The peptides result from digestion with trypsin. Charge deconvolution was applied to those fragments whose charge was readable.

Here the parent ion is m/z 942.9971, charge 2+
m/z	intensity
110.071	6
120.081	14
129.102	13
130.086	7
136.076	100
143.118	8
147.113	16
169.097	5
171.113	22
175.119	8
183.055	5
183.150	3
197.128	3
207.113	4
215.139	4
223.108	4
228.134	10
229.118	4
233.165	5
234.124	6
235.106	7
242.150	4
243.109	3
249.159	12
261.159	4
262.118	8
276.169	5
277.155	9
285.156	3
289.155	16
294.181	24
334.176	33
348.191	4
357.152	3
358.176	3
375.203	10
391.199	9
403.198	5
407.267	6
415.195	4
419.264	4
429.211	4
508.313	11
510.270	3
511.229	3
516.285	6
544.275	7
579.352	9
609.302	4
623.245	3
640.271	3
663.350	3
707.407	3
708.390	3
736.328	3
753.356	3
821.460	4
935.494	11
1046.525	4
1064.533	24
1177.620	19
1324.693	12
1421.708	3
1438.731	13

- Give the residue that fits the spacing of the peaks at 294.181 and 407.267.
  The two peaks differ by 113.086; this matches leucine or isoleucine (L/I), residue mass 113.084.

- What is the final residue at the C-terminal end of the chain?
  K (lysine).

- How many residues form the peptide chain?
  It has 16 residues.

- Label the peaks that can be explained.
  147.113 (y(1)), 294.181 (y(2)), 407.267 (y(3)), 508.313 (y(4)), 579.352 (y(5)), 707.407 (y(6)), 935.494 (y(8)), 1177.620 (y(10)), 1324.693 (y(11)), 1438.731 (y(12)), 171.113 (b(2)), 334.176 (b(3)), 821.460 (b(7)), 1064.533 (b(9)), 129.102 (y(1)-H2O), 130.086 (y(1)-NH3), 276.169 (y(2)-H2O), 277.155 (y(2)-NH3), 1421.708 (y(12)-NH3), 544.275 (b(5)-NH3), 1046.525 (b(9)-H2O), 143.118 (a(2)), 197.128 (int TI-H2O), 207.113 (int AY-CO), 215.139 (int TI), 228.134 (int LN), 233.165 (int FI-CO), 234.124 (int NF-CO), 235.106 (int AY), 243.109 (int NQ), 261.159 (int FI), 262.118 (int NF), 348.191 (int AYL), 357.152 (int NNQ), 375.203 (int LNF), 391.199 (int YLN), 415.195 (int NQAT), 120.081 (F immonium), 136.076 (Y immonium)

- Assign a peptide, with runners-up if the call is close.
  VAYLNFIENNQATIFK
Est. probability: 0.99
Competing matches: n/a